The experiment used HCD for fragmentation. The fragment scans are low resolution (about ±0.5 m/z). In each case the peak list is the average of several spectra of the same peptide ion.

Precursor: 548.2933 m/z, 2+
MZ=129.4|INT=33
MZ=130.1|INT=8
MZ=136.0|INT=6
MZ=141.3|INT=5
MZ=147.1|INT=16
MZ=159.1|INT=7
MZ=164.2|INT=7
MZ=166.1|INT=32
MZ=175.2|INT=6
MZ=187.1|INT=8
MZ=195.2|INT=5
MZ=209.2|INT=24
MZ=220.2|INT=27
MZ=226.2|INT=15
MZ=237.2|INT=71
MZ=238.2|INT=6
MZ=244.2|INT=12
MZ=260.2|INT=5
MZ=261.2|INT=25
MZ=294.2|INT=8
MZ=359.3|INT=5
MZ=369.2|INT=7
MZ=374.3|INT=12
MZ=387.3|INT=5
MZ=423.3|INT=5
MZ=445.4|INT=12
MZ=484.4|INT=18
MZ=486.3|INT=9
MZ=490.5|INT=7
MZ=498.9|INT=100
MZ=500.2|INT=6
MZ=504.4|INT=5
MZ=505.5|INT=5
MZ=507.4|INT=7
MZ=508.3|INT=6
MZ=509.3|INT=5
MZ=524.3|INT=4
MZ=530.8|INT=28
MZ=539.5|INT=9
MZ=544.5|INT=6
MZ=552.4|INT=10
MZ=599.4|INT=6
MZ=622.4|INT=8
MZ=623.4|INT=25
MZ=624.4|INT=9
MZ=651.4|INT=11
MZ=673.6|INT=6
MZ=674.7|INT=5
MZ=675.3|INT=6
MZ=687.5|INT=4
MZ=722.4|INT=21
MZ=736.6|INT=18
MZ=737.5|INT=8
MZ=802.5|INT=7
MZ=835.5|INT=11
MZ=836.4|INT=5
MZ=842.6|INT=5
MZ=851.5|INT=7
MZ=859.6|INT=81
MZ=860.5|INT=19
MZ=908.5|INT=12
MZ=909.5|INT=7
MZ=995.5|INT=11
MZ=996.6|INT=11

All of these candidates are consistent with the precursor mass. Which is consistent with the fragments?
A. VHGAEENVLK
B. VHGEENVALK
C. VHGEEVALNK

C

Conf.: 99%
What each peak is: y1-NH3 at 130.1, y1 at 147.1, a2 at 209.2, b2-NH3 at 220.2, b2 at 237.2, y2-NH3 at 244.2, y2 at 261.2, b3 at 294.2, y3 at 374.3, b4 at 423.3, y4 at 445.4, y9²⁺ at 498.9, a5 at 524.3, parent-H2O²⁺ at 539.5, y5 at 544.5, b5 at 552.4, a6 at 623.4, b6 at 651.4, y6 at 673.6, b7 at 722.4, y7 at 802.5, b8 at 835.5, b8 isotope at 836.4, y8 at 859.6, y8 isotope at 860.5, y9 at 996.6